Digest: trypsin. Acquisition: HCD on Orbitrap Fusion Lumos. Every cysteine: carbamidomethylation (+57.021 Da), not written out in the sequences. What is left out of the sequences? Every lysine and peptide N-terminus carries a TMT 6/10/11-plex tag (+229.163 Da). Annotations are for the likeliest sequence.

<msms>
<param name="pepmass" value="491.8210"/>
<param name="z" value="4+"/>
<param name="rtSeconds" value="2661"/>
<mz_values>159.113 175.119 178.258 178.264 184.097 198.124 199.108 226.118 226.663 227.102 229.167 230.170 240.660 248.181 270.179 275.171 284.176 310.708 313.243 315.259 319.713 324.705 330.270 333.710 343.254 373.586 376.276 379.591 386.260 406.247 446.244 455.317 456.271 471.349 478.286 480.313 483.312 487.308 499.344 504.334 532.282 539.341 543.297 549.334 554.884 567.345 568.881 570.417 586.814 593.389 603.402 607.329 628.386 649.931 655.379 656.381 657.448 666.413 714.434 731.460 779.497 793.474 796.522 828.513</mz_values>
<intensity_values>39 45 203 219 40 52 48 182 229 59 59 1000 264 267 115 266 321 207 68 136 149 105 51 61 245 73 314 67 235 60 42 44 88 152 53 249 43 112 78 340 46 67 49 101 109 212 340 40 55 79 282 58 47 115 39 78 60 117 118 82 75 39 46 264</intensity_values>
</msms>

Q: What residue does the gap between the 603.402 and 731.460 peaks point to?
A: A difference of 128.058 is observed; it matches glutamine (Q), residue mass 128.059.

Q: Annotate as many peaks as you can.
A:
y1 +K	376.276
y2 +Q	504.334
y3 +V	603.402
y4 +Q	731.460
y5 +P	828.513
y6 2+ +K	593.389
y7 2+ +L	649.931
b1 +L	343.254
b2 +H	480.313
b2 2+	240.660
b3 +S	567.345
b3 2+	284.176
b4 +V	666.413
b4 2+	333.710
b5 +L	779.497
b6 2+ +K	568.881
b6 3+	379.591
y2-NH3	487.308
y4-NH3	714.434
y5-NH3 2+	406.247
b3-H2O	549.334
b3-H2O 2+	275.171
b4-H2O 2+	324.705
a1	315.259
PQ-CO internal	198.124
PQ internal	226.118
KP internal	455.317
LK internal	471.349
VLK internal	570.417
SVLK internal	657.448
cleaved tag	230.170

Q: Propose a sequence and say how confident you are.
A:
1. LHSVLKPQVQK [99%]